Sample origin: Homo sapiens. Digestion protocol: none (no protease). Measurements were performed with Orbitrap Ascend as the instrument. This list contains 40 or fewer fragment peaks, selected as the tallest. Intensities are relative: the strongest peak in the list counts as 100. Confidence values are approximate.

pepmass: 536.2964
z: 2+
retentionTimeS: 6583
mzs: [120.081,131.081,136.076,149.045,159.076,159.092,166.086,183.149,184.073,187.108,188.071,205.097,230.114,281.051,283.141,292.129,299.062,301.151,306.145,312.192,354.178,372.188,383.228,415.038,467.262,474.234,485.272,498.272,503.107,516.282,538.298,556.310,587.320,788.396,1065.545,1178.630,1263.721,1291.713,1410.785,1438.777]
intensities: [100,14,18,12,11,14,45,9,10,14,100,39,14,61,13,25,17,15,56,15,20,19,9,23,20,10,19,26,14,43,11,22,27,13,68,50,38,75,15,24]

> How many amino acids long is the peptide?
The peptide has 11 residues.

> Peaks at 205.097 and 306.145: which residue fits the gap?
Measured gap 101.048 versus residue mass 101.048: a match to threonine (T).

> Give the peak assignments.
y1 +W at 205.097; y2 +T at 306.145; y4 +PL at 516.282; y5 +A at 587.320; b2 +SA at 159.076; b3 +A at 230.114; b4 +A at 301.151; b5 +A at 372.188; b6 +L at 485.272; b7 +A at 556.310; y4-18 at 498.272; b4-18 at 283.141; b5-18 at 354.178; b6-18 at 467.262; b7-18 at 538.298; a2 at 131.081; internal-PLT at 312.192; internal-APLT at 383.228; immonium W at 159.092

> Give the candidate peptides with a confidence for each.
SAAAALAPLTW - high

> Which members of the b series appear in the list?
b2, b3, b4, b5, b6 and b7.

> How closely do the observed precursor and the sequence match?
The m/z should be 536.2953 in theory, so the error is +2.1 ppm.

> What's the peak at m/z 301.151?
You are looking at b4 at m/z 301.151, which corresponds to the first 4 residues (SAAA), charge 1+.